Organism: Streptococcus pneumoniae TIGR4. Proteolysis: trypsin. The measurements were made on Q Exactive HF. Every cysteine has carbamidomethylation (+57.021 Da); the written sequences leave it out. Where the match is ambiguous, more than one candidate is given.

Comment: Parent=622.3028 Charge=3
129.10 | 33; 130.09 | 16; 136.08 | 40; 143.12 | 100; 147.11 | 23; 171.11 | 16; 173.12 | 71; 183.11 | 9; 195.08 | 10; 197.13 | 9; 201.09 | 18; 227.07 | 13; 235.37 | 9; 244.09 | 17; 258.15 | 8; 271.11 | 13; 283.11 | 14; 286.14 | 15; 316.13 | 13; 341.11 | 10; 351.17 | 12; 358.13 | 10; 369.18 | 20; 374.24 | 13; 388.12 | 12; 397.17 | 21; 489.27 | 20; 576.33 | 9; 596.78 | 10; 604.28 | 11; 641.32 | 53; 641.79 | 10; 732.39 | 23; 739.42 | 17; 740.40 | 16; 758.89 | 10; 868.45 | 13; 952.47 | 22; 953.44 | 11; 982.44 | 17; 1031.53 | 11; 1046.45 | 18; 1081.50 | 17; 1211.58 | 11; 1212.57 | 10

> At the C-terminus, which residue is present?
Lysine, K.

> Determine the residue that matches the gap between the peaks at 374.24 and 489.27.
Difference 115.03, in line with aspartate (D) (residue mass 115.03).

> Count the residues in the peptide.
It contains 17 residues.

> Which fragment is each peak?
y1 +K at 147.11, y3 +QV at 374.24, y4 +D at 489.27, y6 +KD at 732.39, y8 +GY at 952.47, y9 +E at 1081.50, b2 +GI at 171.11, y1-18 at 129.10, y1-17 at 130.09, y10-18^2+ at 596.78, b4-17 at 397.17, a2 at 143.12, internal DGL at 286.14, imm. Y at 136.08

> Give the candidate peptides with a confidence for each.
1) GIQDGLAEEGYKDDQVK | 99%

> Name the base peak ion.
m/z 143.12 corresponds to a2, i.e. the first 2 residues (GI), charge 1+, minus CO.

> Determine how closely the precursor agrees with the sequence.
Theoretical m/z = 622.3023, thus error = +0.8 ppm.